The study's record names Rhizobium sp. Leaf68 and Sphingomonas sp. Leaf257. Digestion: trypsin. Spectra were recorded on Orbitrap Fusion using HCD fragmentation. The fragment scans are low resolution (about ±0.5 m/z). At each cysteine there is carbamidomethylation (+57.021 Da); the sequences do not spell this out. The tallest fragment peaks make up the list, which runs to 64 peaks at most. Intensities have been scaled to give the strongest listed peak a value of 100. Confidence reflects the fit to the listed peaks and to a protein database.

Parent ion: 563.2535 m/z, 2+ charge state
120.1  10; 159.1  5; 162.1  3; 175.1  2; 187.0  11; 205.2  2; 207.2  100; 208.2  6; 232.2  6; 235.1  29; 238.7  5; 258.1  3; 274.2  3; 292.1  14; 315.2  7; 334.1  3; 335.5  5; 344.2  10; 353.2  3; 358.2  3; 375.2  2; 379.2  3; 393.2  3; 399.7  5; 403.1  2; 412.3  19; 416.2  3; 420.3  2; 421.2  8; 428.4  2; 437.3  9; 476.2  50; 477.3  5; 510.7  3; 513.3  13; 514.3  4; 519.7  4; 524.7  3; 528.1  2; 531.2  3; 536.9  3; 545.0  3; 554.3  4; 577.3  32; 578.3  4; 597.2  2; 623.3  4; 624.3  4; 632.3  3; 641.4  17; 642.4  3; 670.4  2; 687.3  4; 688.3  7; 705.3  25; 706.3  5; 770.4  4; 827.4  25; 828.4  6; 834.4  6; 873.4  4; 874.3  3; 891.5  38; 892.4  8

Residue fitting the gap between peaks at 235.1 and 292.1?
The residue mass of glycine (G) is 57.0, which matches the gap of 57.0.

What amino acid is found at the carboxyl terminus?
Arginine [R].

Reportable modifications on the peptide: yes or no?
Yes, the peptide is modified: oxidation on M8.

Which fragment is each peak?
m/z 175.1: y1
m/z 232.2: y2
m/z 379.2: y3
m/z 476.2: y4
m/z 577.3: y5
m/z 705.3: y6
m/z 353.2: y6^2
m/z 834.4: y7
m/z 891.5: y8
m/z 519.7: y9^2
m/z 235.1: b2
m/z 292.1: b3
m/z 421.2: b4
m/z 687.3: y6-18
m/z 688.3: y6-17
m/z 344.2: y6-18^2
m/z 873.4: y8-18
m/z 437.3: y8-18^2
m/z 274.2: b3-18
m/z 403.1: b4-18
m/z 531.2: b5-18
m/z 632.3: b6-18
m/z 207.2: a2
m/z 393.2: a4
m/z 120.1: F immonium
m/z 477.3: y4 iso1
m/z 578.3: y5 iso1
m/z 706.3: y6 iso1
m/z 892.4: y8 iso1

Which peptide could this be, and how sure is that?
SFGEQTPM[Oxidation]GR [near certain]

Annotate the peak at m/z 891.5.
m/z 891.5 represents y8, namely the last 8 residues (GEQTPMGR), charge 1+.

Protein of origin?
SDR family oxidoreductase (N4G62_11015, A0ABU5LRJ6, Sphingomonas sanguinis), residues 240 to 249 (other genes whose proteins hold it: 3).